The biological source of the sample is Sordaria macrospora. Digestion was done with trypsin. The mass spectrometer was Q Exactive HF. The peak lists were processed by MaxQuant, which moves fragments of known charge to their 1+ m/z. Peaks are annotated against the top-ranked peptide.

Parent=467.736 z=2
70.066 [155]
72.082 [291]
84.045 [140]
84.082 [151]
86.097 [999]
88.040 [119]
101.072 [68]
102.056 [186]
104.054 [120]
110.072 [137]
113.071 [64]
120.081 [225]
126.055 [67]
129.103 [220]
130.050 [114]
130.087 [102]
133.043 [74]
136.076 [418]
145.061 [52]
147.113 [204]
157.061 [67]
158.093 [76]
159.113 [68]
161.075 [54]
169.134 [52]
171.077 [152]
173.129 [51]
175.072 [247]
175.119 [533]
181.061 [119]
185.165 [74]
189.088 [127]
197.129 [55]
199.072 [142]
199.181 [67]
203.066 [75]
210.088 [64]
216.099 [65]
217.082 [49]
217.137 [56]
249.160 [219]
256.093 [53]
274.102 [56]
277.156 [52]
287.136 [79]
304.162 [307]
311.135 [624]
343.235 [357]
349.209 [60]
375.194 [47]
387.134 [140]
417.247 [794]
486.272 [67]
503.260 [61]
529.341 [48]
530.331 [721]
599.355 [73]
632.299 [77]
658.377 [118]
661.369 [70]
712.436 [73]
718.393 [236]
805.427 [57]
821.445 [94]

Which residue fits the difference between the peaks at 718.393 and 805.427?
Peak-to-peak difference 87.034; matches serine (S), residue mass 87.032.

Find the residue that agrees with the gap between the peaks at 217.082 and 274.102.
A residue mass of 57.021, that of glycine (G), matches the observed gap of 57.020.

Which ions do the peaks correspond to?
y(1)+ 175.119, y(2)+ 304.162, y(3)+ 417.247, y(4)+ 530.331, y(5)+ 661.369, y(6)+ 718.393, y(7)+ 805.427, b(2)+ 217.082, b(3)+ 274.102, y(1)-NH3+ 158.093, y(2)-NH3+ 287.136, b(2)-H2O+ 199.072, b(3)-H2O+ 256.093, b(4)-H2O+ 387.134, a(1)+ 102.056, a(2)+ 189.088, int. SG 145.061, imm(E-H2O) 84.045, imm(L/I) 86.097, imm(M) 104.054

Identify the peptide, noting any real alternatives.
ESGMIIER
Confidence: almost certain, 99%